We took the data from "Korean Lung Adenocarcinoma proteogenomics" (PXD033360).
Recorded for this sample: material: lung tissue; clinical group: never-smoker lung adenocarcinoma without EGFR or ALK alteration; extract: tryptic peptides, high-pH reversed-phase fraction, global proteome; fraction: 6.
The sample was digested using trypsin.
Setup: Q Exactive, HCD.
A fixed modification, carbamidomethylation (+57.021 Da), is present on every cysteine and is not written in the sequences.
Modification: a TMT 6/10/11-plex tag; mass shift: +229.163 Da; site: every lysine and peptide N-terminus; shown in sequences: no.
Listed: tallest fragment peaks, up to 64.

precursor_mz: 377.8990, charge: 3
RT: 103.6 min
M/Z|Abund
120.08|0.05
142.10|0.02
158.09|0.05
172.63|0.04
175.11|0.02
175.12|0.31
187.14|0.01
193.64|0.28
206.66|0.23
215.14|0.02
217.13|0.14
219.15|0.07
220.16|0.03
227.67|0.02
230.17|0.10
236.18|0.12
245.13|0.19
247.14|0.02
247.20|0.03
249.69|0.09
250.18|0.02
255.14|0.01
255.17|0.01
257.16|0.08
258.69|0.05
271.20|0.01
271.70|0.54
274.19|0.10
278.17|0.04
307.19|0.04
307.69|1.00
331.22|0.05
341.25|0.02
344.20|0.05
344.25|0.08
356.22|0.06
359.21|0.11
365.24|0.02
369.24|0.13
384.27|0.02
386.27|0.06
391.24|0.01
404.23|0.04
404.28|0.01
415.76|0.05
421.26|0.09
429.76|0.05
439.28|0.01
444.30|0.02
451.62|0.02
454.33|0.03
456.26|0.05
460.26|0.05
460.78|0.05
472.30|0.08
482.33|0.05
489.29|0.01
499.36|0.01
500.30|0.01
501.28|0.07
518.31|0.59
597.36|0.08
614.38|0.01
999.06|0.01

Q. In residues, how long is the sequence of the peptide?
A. The peptide has 7 residues.

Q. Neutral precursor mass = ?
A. 1130.675 Da. Working: subtract the proton mass 1.00728 from the m/z, then multiply by 3.

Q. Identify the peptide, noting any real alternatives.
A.
* RIDPFVR, secure, 99%

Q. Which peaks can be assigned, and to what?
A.
- 175.12: y1
- 274.19: y2
- 421.26: y3
- 518.31: y4
- 386.27: b1
- 193.64: b1^2
- 499.36: b2
- 250.18: b2^2
- 614.38: b3
- 307.69: b3^2
- 356.22: b4^2
- 429.76: b5^2
- 158.09: y1-17
- 257.16: y2-17
- 404.23: y3-17
- 500.30: y4-18
- 501.28: y4-17
- 482.33: b2-17
- 597.36: b3-17
- 217.13: PF-28 internal
- 219.15: FV-28 internal
- 245.13: PF internal
- 247.14: FV internal
- 344.20: PFV internal
- 120.08: F immonium
- 230.17: intact tag

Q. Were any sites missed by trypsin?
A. 1 missed: after R1.

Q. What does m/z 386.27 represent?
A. m/z 386.27 is labelled b1, which refers to the first residue (R), charge 1+.